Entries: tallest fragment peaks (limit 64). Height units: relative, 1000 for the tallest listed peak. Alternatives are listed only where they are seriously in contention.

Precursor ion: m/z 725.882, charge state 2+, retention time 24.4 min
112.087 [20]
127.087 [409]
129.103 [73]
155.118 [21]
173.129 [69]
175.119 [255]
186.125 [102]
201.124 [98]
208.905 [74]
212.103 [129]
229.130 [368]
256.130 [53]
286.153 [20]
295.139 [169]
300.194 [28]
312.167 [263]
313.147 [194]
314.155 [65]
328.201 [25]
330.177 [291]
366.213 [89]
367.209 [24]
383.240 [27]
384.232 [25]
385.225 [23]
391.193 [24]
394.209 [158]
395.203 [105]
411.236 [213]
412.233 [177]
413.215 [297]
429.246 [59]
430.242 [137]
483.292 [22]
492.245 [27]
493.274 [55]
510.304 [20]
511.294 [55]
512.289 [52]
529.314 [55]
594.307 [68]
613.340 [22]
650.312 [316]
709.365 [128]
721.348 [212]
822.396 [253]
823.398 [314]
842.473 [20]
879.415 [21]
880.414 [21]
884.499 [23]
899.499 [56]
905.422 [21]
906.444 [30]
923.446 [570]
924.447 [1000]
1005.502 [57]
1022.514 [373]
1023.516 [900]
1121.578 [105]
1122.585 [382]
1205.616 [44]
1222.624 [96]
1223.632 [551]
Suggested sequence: GK[Carbamyl]TVVTTAGTTSER (prob. 0.75); or [Carbamyl]-GKTVVTTAGTTSER (prob. 0.15)
Localization is not certain.
Observed mass: 1449.749 Da
Annotated peaks (best match):
immonium R-NH3	112.087
y1	175.119
b2-NH3	212.103
b2	229.130
y2-H2O	286.153
int. TVV	300.194
b3-H2O	312.167
b3-NH3	313.147
b3	330.177
y3	391.193
b4-H2O	411.236
b4	429.246
y4	492.245
b5-H2O	510.304
y6	650.312
y7	721.348
y8	822.396
y9	923.446
y10	1022.514
y11	1121.578
y12	1222.624

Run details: The sample was prepared from Burkholderia sp. H5.7(2011). Experimental condition: strain: SRS-46; genome: SAMN08567954; material: cells; treatment: uranyl nitrate; dose: 1000 µM uranium; time: 1 day; medium: 4 M medium with 0.04% yeast extract. The digesting enzyme was trypsin. Spectra from Q Exactive.